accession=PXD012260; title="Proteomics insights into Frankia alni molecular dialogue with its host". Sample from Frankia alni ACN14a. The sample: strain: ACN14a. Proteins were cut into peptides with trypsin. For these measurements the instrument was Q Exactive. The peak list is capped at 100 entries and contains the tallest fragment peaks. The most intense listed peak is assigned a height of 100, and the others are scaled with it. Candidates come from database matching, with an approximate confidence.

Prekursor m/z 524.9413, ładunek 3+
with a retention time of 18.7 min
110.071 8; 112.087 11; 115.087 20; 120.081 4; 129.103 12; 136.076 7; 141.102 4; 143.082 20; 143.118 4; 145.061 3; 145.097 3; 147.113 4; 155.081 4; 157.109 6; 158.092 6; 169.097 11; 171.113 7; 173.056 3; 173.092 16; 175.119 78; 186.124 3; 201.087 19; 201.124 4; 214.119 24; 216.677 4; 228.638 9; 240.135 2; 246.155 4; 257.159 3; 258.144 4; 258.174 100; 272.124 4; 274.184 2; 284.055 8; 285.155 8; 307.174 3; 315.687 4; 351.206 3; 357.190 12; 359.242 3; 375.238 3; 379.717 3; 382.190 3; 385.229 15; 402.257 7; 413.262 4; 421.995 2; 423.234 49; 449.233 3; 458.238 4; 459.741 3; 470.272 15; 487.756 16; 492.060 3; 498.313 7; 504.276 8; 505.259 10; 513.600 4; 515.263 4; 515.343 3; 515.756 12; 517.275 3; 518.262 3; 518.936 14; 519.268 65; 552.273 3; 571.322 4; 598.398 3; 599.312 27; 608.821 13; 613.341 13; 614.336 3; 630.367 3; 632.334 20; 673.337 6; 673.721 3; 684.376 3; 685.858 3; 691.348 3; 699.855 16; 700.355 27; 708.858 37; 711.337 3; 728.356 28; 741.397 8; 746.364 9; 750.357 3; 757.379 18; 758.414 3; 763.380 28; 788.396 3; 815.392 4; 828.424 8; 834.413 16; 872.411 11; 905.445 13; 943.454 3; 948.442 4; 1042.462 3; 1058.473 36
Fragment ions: 112.09: imm(R-17); 145.06: SG internal; 157.11: y1-18; 158.09: y1-17; 173.09: AE-28 internal; 175.12: y1; 201.09: AE internal; 258.17: y4^2; 307.17: y5-17^2; 315.69: y5^2; 351.21: y6^2; 357.19: b3; 379.72: y7^2; 385.23: y3-17; 402.26: y3; 423.23: y8^2; 470.27: b4; 487.76: y9^2; 498.31: y4-17; 515.34: y4; 518.94: prec-18^3; 519.27: prec-17^3; 552.27: y10^2; 571.32: a5; 599.31: b5; 608.82: y11^2; 613.34: y5-17; 630.37: y5; 673.34: y12^2; 684.38: y6-17; 691.35: b13-17^2; 699.86: b13^2; 700.36: y13-17^2; 708.86: y13^2; 711.34: b6-17; 728.36: b6; 741.40: y7-17; 815.39: b7; 828.42: y8-17; 872.41: b8; 943.45: b9; 1058.47: b10
Leading candidate: RAEIEESGADIARR
Reliability: confident
Modified residues: none | Elemental formula: C63H109N23O24 | Precursor error: +0.3 ppm | Matched intensity: 64% | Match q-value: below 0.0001 | Protein match: Spermatogenesis-associated protein 20-like TRX domain-containing protein (FRAAL6208, Q0RCJ3)